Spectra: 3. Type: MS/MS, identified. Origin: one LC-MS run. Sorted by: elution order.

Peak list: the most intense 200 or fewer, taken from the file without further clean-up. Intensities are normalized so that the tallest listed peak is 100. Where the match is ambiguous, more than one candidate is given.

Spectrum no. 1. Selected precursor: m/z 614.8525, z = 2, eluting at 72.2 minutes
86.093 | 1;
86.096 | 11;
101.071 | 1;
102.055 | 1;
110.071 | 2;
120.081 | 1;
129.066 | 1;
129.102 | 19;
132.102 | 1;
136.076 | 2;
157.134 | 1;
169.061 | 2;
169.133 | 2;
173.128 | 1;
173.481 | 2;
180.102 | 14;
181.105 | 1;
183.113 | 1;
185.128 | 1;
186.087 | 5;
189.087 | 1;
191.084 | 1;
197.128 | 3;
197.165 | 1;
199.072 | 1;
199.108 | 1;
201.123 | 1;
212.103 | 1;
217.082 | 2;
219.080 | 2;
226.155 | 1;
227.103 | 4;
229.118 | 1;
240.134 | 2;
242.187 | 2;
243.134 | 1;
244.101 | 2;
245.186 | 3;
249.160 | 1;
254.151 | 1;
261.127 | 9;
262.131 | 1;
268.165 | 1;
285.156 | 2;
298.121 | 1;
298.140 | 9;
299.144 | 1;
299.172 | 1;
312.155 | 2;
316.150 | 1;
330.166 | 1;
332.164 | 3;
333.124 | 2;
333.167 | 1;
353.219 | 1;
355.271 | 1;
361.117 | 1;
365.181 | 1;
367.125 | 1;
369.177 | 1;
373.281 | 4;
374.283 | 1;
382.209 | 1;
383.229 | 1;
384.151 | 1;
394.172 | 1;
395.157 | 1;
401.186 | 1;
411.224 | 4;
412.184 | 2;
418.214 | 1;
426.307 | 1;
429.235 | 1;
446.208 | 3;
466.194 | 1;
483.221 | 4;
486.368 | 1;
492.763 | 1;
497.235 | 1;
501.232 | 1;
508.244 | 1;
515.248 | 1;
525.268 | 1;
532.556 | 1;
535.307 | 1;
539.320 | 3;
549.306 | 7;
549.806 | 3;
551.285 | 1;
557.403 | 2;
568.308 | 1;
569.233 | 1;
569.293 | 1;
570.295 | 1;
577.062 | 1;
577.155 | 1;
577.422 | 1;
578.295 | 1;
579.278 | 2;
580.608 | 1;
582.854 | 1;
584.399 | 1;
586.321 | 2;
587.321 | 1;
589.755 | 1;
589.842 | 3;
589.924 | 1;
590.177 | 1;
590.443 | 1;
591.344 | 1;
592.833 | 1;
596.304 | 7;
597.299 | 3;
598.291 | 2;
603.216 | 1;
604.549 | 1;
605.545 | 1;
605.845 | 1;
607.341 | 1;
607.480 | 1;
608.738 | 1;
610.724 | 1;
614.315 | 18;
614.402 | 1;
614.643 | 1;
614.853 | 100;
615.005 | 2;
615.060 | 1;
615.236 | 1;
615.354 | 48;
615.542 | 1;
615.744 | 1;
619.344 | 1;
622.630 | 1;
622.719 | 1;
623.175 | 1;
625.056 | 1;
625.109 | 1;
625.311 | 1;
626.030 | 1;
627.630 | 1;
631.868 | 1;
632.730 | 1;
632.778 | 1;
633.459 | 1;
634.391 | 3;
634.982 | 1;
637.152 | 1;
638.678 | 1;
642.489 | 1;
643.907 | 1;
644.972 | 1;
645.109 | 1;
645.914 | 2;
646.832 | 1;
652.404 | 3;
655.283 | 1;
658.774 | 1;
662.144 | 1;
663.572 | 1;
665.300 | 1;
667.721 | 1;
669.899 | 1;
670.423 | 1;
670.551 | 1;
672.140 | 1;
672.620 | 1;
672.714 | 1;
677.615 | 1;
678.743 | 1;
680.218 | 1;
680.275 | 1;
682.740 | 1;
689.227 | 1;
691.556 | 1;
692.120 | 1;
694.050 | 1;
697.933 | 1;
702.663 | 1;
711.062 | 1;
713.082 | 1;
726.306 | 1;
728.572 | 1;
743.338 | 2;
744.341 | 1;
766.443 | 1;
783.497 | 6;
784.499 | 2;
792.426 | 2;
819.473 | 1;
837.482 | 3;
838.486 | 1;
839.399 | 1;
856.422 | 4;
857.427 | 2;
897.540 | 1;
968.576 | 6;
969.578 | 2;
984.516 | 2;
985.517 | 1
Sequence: LM[Oxidation]ANPEALKIL, probability 99%
Bonds covered: 8 of 10
Annotated peaks:
- 86.096: imm. L/I
- 102.055: imm. E
- 132.102: y1
- 197.128: b2-CH4SO
- 245.186: y2
- 261.127: b2
- 262.131: b2 13C
- 268.165: b3-CH4SO
- 298.140: int. PEA
- 299.144: int. PEA 13C
- 332.164: b3
- 333.124: int. M[Oxidation]AN
- 333.167: b3 13C
- 355.271: y3-H2O
- 373.281: y3
- 374.283: y3 13C
- 382.209: b4-CH4SO
- 411.224: int. PEAL
- 412.184: int. ANPE
- 418.214: a4
- 426.307: int. ALKI
- 446.208: b4
- 486.368: y4
- 492.763: b9++
- 539.320: int. PEALK
- 549.306: b10++
- 549.806: b10++ 13C
- 557.403: y5
- 582.854: precursor-CH4SO++
- 605.845: precursor-H2O++
- 614.853: precursor++
- 652.404: int. PEALKI
- 726.306: b7-NH3
- 743.338: b7
- 744.341: b7 13C
- 783.497: y7
- 784.499: y7 13C
- 792.426: b8-CH4SO
- 839.399: b8-NH3
- 856.422: b8
- 857.427: b8 13C
- 897.540: y8
- 968.576: y9
- 969.578: y9 13C
- 984.516: b9
- 985.517: b9 13C

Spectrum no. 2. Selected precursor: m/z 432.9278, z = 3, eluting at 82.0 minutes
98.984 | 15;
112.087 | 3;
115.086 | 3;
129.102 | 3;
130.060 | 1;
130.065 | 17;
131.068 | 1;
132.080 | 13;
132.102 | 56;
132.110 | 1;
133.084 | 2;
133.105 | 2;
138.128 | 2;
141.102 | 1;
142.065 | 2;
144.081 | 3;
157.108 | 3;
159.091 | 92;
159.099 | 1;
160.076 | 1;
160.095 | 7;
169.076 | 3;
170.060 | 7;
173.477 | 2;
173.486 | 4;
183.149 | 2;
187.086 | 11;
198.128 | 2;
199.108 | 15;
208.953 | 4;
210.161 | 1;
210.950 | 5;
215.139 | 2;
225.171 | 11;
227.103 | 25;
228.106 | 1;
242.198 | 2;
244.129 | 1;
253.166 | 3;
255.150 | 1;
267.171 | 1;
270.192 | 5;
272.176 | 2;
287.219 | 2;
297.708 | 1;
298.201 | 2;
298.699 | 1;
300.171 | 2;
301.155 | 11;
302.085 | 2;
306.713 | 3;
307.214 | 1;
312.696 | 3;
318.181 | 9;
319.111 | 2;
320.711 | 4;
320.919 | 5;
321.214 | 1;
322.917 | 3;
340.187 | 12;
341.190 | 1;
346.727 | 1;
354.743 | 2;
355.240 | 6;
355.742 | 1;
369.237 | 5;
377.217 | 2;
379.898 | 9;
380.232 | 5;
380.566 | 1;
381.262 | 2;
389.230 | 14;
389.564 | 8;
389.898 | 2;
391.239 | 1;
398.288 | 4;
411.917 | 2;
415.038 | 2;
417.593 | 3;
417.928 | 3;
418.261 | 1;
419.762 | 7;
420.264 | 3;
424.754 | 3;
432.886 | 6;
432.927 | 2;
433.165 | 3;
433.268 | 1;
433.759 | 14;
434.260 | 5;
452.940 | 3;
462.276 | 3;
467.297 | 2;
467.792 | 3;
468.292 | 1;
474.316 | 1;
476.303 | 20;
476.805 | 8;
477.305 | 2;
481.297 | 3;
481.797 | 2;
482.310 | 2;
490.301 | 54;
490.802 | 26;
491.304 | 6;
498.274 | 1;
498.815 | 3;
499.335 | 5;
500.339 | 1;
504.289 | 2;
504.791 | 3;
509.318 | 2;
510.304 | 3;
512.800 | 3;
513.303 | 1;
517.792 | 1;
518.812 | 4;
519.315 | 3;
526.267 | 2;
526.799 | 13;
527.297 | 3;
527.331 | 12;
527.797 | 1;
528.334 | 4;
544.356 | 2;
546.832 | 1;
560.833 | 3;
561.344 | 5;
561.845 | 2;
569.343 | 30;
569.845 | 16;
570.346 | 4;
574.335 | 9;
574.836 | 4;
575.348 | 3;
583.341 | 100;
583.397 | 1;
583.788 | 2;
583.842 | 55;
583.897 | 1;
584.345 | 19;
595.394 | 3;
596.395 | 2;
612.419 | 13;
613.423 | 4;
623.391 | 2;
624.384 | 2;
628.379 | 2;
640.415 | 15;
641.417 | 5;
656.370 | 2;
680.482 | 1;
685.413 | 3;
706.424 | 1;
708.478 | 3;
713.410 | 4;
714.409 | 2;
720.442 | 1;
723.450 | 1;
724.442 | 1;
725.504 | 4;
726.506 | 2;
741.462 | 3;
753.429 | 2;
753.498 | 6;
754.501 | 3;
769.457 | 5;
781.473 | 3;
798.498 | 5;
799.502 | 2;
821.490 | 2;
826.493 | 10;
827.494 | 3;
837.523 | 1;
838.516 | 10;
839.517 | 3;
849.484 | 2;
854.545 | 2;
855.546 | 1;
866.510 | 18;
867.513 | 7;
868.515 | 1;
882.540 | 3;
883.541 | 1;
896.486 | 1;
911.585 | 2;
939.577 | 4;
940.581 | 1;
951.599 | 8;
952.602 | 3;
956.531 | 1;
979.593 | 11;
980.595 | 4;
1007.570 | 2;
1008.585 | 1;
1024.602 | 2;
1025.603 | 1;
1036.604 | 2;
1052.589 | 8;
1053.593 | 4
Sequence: RIKELPELWL, probability 99%
Bonds covered: 8 of 9
Annotated peaks:
- 112.087: imm. R-NH3
- 132.102: y1
- 133.105: y1 13C
- 159.091: imm. W
- 160.095: imm. W 13C
- 199.108: int. PE-CO
- 227.103: int. PE
- 228.106: int. PE 13C
- 242.198: a2
- 253.166: b2-NH3
- 270.192: b2
- 300.171: y2-H2O
- 318.181: y2
- 320.711: b5++
- 321.214: b5++ 13C
- 340.187: int. ELP
- 341.190: int. ELP 13C
- 369.237: b6++
- 381.262: b3-NH3
- 398.288: b3
- 424.754: b7-H2O++
- 432.927: precursor+++
- 481.297: b8-H2O++
- 481.797: b8-H2O++ 13C
- 490.301: b8++
- 490.802: b8++ 13C
- 491.304: b8++ 13C2
- 499.335: a4
- 500.339: a4 13C
- 509.318: b4-H2O
- 510.304: b4-NH3
- 526.267: int. PELW
- 527.331: b4
- 528.334: b4 13C
- 574.335: b9-H2O++
- 574.836: b9-H2O++ 13C
- 583.341: b9++
- 583.842: b9++ 13C
- 584.345: b9++ 13C2
- 612.419: a5
- 613.423: a5 13C
- 623.391: b5-NH3
- 640.415: b5
- 641.417: b5 13C
- 720.442: b6-NH3
- 838.516: a7
- 839.517: a7 13C
- 849.484: b7-NH3
- 866.510: b7
- 867.513: b7 13C
- 868.515: b7 13C2
- 951.599: a8
- 952.602: a8 13C
- 979.593: b8
- 980.595: b8 13C

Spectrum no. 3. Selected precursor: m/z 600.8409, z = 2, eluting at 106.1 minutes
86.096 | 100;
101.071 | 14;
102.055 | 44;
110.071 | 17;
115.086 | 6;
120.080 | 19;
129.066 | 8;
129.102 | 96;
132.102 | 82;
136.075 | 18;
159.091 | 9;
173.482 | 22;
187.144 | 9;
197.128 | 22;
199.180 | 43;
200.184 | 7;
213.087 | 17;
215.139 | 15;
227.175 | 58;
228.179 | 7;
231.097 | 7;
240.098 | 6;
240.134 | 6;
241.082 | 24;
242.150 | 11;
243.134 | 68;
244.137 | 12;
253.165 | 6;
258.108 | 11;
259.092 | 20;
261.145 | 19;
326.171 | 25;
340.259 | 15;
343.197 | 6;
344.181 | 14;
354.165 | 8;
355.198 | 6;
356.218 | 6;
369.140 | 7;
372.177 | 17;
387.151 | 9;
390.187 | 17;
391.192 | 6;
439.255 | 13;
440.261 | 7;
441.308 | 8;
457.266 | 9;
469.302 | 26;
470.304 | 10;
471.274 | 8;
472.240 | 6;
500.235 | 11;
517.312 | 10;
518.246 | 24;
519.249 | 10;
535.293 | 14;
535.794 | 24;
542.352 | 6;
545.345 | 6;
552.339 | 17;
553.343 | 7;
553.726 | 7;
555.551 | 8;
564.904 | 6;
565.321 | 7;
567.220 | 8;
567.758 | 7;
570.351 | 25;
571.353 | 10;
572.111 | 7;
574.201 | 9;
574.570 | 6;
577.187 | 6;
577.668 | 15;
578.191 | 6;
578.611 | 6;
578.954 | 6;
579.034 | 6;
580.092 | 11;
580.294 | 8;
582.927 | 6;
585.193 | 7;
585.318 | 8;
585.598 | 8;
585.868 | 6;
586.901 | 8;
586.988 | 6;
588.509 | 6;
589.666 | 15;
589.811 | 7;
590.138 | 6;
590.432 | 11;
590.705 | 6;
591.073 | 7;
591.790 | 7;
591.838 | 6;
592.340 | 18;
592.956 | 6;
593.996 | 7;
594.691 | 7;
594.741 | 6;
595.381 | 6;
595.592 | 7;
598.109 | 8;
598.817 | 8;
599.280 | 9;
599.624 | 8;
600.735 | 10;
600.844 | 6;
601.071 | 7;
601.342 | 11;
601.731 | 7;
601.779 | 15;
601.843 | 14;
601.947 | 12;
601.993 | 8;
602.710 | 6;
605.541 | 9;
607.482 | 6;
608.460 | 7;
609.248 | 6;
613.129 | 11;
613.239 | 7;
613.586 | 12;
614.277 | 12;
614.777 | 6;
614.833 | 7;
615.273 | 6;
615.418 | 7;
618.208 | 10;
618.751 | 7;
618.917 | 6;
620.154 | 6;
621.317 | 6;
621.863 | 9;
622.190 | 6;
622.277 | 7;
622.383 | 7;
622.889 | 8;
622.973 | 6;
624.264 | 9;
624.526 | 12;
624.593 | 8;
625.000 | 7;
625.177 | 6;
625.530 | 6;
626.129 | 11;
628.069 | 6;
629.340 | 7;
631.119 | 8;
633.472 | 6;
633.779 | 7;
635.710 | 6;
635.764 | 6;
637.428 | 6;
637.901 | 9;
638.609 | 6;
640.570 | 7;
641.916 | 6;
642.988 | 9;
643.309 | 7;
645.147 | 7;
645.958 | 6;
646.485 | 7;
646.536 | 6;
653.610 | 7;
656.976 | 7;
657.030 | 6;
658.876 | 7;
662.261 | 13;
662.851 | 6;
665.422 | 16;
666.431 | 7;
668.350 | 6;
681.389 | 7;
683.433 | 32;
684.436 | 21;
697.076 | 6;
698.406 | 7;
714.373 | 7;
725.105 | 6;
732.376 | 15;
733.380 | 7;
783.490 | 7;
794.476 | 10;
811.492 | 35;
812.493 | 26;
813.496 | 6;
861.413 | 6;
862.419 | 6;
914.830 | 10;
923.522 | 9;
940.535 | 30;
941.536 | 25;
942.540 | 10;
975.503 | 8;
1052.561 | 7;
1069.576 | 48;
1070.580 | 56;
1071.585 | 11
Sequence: LLLETLQEEL, probability 99%
Bonds covered: 8 of 9
Annotated peaks:
- 86.096: imm. L/I
- 101.071: imm. Q
- 102.055: imm. E
- 132.102: y1
- 187.144: int. TL-CO
- 197.128: int. TL-H2O
- 199.180: a2
- 200.184: a2 13C
- 213.087: int. ET-H2O
- 215.139: int. TL
- 227.175: b2
- 228.179: b2 13C
- 231.097: int. ET
- 240.098: int. QE-H2O
- 241.082: int. EE-H2O
- 242.150: int. LQ
- 243.134: y2-H2O
- 244.137: y2-H2O 13C
- 258.108: int. QE
- 259.092: int. EE
- 261.145: y2
- 326.171: int. LET-H2O
- 340.259: b3
- 343.197: int. TLQ
- 344.181: int. LET
- 356.218: int. LLE
- 369.140: int. QEE-H2O
- 372.177: y3-H2O
- 387.151: int. QEE
- 390.187: y3
- 391.192: y3 13C
- 441.308: a4
- 457.266: int. LLET
- 469.302: b4
- 470.304: b4 13C
- 472.240: int. ETLQ
- 500.235: y4-H2O
- 518.246: y4
- 519.249: y4 13C
- 542.352: a5
- 552.339: b5-H2O
- 553.343: b5-H2O 13C
- 570.351: b5
- 571.353: b5 13C
- 591.838: precursor-H2O++
- 600.844: precursor++
- 665.422: b6-H2O
- 666.431: b6-H2O 13C
- 683.433: b6
- 684.436: b6 13C
- 714.373: y6-H2O
- 732.376: y6
- 733.380: y6 13C
- 811.492: b7
- 812.493: b7 13C
- 813.496: b7 13C2
- 861.413: y7
- 862.419: y7 13C
- 940.535: b8
- 941.536: b8 13C
- 942.540: b8 13C2
- 1069.576: b9
- 1070.580: b9 13C
- 1071.585: b9 13C2

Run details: In terms of species, the sample is from Homo sapiens. Conditions of this sample: run type: fraction series; strain: SK-N-MC expressing HLA-A*02:01; material: cells; health: Ewing sarcoma; treatment: interferon gamma; dose: 100 IU/mL; time: 24 h; extract: HLA class I peptides (bb7.2 immunoprecipitation); fraction: 9. The experiment did not involve protease digestion of the sample. MS2 spectra: HCD, acquired on Orbitrap Fusion.